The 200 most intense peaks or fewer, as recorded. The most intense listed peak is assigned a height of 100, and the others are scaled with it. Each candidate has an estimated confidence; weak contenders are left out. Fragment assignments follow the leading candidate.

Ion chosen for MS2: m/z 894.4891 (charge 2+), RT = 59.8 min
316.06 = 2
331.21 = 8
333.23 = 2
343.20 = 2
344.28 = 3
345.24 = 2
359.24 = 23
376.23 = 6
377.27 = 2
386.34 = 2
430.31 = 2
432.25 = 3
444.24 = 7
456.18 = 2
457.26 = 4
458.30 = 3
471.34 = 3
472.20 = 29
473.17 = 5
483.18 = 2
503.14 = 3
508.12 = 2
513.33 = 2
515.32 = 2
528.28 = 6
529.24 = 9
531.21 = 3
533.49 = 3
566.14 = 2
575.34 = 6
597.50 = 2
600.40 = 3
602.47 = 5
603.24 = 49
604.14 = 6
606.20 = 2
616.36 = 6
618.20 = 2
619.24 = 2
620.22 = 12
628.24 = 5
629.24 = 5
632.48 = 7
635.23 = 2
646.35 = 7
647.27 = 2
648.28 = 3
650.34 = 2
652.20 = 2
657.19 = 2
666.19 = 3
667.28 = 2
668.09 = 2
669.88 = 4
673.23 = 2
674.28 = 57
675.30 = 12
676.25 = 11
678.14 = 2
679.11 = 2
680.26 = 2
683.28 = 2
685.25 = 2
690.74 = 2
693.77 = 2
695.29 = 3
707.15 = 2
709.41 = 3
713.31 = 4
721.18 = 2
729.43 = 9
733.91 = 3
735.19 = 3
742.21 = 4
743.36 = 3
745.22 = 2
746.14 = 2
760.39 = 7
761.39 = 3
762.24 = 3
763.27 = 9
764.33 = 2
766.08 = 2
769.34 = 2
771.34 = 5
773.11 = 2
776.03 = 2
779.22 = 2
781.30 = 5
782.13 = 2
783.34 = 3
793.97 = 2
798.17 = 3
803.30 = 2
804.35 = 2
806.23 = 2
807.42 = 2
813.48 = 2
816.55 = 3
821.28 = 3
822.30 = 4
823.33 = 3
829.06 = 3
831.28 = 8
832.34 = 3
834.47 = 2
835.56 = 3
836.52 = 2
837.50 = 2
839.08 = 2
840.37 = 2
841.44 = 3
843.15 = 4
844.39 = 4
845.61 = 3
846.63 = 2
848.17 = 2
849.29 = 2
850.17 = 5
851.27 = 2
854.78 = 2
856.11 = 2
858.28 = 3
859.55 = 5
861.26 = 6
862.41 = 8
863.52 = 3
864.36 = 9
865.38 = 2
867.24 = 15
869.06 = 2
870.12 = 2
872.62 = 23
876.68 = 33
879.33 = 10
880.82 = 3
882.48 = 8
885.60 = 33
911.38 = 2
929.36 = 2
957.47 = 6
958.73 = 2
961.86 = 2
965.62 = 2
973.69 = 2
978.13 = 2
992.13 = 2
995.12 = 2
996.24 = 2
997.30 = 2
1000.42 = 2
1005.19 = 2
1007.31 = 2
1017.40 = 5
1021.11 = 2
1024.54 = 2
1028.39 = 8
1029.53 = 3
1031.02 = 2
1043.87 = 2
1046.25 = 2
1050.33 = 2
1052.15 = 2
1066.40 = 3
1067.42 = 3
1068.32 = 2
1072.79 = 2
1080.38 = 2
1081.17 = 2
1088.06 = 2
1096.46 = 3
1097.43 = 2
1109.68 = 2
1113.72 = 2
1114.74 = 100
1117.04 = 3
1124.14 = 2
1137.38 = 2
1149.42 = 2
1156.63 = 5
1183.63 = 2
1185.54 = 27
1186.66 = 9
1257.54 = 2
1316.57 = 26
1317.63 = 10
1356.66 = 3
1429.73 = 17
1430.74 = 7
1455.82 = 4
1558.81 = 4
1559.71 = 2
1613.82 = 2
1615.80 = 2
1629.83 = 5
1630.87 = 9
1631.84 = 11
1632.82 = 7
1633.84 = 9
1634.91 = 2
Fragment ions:
331.21,a1
333.23,y3
359.24,b1
432.25,y4
444.24,a2
472.20,b2
473.17,b2 isotope
531.21,y5
575.34,a3
603.24,b3
604.14,b3 isotope
646.35,a4
674.28,b4
675.30,b4 isotope
760.39,y7
761.39,y7 isotope
771.34,b5
885.60,prec-H2O++
957.47,b6
1017.40,y9
1028.39,b7
1029.53,b7 isotope
1096.46,y10-H2O
1114.74,y10
1185.54,y11
1186.66,y11 isotope
1257.54,b9
1316.57,y12
1317.63,y12 isotope
1356.66,b10
1429.73,y13
1430.74,y13 isotope
1613.82,b13
Putative peptide: [TMT6plex]-EIMAPWAQTVVTGR
Estimated confidence: very high, 99%
Chemical formula: C77[13C]4H131N20[15N]O22S
Precursor mass error: +1.9 ppm
Share of listed intensity explained: 46%
Bond coverage: 11 of 13
From protein: Acetyl-CoA carboxylase 2 (ACACB, O00763)
Species: Homo sapiens
Precursor neutral mass: 1786.964 Da
Residues whose order the peaks leave open: Q8-T9, T12-G13

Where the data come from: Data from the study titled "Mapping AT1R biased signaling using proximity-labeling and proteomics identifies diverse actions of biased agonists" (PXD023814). Species sampled: Homo sapiens. Sample conditions: material: cells (streptavidin-enriched proximity-labeled proteins); genotype: doxycycline-inducible AT1R-APEX overexpression; extract: biotin-streptavidin enrichment; method: TMT multiplexed labeling, Orbitrap. Peptides were generated by digestion with trypsin. How were the ions fragmented? By CID. Fragment m/z values are accurate only to about 0.5.